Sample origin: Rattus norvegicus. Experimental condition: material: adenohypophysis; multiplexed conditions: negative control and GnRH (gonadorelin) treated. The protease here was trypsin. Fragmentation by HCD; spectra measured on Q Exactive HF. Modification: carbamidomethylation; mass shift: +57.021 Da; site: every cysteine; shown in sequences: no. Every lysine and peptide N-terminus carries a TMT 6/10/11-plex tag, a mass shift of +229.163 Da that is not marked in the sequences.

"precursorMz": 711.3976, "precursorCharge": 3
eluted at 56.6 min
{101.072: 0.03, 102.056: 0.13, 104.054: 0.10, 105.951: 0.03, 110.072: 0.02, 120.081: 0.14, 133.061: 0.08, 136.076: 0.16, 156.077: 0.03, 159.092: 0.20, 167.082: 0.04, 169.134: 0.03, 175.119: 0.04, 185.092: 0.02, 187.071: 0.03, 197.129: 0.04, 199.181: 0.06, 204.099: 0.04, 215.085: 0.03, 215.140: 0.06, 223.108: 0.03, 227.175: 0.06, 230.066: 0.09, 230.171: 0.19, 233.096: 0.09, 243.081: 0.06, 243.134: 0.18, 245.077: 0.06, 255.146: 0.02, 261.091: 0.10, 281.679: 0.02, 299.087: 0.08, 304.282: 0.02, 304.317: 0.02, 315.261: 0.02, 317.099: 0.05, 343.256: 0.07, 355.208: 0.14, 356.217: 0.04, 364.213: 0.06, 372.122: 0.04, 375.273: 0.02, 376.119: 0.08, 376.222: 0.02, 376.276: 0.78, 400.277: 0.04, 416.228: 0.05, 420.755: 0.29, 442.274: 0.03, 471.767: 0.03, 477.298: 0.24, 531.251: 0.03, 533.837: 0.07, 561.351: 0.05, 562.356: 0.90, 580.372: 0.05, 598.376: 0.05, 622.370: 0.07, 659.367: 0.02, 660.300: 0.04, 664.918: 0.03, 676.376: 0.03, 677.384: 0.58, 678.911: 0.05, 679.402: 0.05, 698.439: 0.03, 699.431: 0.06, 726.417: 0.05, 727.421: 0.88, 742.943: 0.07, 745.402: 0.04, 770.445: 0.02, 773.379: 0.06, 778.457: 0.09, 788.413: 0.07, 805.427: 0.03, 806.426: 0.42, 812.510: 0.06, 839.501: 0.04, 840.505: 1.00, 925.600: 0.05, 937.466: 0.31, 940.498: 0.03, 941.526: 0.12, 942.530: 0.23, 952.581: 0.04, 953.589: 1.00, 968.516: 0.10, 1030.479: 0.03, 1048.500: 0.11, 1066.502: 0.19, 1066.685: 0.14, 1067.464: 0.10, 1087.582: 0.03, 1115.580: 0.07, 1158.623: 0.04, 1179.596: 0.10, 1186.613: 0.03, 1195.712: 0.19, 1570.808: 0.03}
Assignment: IGPTELLIEMEDWK (very high, 99%)
Chemical formula: C92[13C]8H160N18[15N]2O28S | Calculated mass: 2131.1641 Da | Mass error: +3.2 ppm | Share of listed intensity explained: 68% | Source protein: Fibrinogen beta chain (Fgb, P14480)
Annotation: 102.056 is Imm-E; 104.054 is Imm-M; 159.092 is Imm-W; 199.181 is internal LL-CO; 215.140 is internal EL-CO; 227.175 is internal LL; 230.171 is tag ion; 233.096 is internal EM-CO; 243.081 is internal EM-H2O; 243.134 is internal EL; 245.077 is internal ED; 261.091 is internal EM; 281.679 is y2++; 315.261 is a1; 343.256 is b1; 356.217 is internal ELL; 376.119 is internal MED; 376.276 is y1; 400.277 is b2; 562.356 is y2; 580.372 is b4-H2O; 598.376 is b4; 659.367 is y3-H2O; 677.384 is y3; 727.421 is b5; 788.413 is y4-H2O; 806.426 is y4; 812.510 is a6; 840.505 is b6; 925.600 is a7; 937.466 is y5; 953.589 is b7; 1048.500 is y6-H2O; 1066.502 is y6; 1179.596 is y7; 1195.712 is b9
Looks chimeric with: LKDLEEGIQALM[Oxidation]QELEDGSPR (4+, m/z 712.13): 175.119 is y1; 416.228 is y4; 531.251 is y5; 660.300 is y6; 773.379 is y7; 1030.479 is y9